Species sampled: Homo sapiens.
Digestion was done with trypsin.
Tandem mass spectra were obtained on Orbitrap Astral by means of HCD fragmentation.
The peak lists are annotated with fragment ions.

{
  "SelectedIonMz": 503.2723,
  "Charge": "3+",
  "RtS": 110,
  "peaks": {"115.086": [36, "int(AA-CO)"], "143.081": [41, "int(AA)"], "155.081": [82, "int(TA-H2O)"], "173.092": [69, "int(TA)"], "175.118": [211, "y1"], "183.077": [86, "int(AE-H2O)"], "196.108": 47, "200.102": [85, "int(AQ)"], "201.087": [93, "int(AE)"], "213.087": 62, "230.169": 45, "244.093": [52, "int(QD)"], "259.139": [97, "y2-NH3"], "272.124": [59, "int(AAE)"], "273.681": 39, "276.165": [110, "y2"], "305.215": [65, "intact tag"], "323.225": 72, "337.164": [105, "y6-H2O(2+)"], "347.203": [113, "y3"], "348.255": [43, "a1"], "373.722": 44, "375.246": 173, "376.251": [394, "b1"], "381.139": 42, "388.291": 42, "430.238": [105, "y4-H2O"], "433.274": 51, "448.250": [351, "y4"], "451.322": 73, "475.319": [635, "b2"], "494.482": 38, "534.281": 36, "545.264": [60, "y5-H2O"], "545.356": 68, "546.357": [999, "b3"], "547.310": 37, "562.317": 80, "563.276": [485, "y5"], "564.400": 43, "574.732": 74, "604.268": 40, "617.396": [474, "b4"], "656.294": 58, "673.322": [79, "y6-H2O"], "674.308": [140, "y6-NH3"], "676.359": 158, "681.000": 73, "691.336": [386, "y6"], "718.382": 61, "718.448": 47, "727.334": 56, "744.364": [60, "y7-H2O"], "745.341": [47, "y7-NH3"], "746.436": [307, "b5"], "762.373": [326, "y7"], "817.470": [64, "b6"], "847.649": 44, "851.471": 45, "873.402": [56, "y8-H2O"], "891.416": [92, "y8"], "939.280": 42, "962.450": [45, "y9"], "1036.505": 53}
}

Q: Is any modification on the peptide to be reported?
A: Yes. Mods: a TMTpro tag on the N-terminus.

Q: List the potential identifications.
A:
* (tmtpro)-AVAAEAQDTATR 99%

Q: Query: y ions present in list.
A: y1, y2, y3, y4, y5, y6, y7, y8 and y9.

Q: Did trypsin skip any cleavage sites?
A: None present.